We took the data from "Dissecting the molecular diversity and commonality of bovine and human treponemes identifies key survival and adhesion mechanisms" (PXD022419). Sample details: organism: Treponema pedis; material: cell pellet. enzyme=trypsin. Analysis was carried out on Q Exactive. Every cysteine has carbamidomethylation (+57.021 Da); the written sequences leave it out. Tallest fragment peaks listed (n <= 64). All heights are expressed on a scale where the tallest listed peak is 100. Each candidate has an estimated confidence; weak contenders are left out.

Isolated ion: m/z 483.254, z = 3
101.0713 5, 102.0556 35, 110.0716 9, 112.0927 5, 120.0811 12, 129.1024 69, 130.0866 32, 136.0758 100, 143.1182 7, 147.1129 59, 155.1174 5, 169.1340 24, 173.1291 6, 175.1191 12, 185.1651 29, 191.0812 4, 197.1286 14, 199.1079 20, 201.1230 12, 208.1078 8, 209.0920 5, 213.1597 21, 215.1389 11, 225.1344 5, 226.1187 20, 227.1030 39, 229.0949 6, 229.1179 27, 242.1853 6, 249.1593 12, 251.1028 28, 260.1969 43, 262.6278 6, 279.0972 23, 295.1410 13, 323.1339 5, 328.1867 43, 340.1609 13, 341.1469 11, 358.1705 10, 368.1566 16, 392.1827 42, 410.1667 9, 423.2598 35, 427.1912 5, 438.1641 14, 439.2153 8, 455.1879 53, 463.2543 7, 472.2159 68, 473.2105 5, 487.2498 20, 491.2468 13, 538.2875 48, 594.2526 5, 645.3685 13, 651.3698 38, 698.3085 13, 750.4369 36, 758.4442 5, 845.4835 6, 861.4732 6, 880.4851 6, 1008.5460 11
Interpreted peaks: 147.1129 y1, 260.1969 y2, 423.2598 y3, 538.2875 y4, 651.3698 y5, 750.4369 y6, 358.1705 b3, 472.2159 b4, 698.3085 b6, 129.1024 y1-H2O, 130.0866 y1-NH3, 242.1853 y2-H2O, 861.4732 y7-H2O, 226.1187 b2-H2O, 227.1030 b2-NH3, 340.1609 b3-H2O, 341.1469 b3-NH3, 455.1879 b4-NH3, 185.1651 internal VI-CO, 201.1230 internal EV-CO, 213.1597 internal VI, 229.0949 internal NN, 229.1179 internal EV, 251.1028 internal DY-CO, 279.0972 internal DY, 328.1867 internal VID, 392.1827 internal IDY, 491.2468 internal VIDY, 102.0556 imm E, 136.0758 imm Y
Putative peptide: DKNNPEVIDYLK
Confidence: 99%
PTMs: none; Elemental formula: C64H102N16O22; Matched intensity: 75%; Cleavages seen: 8 of 11; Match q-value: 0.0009; Source protein: Protease 2 (ptrB, S5ZKZ4); Residues the ladder does not order: D1-N3, P5-E6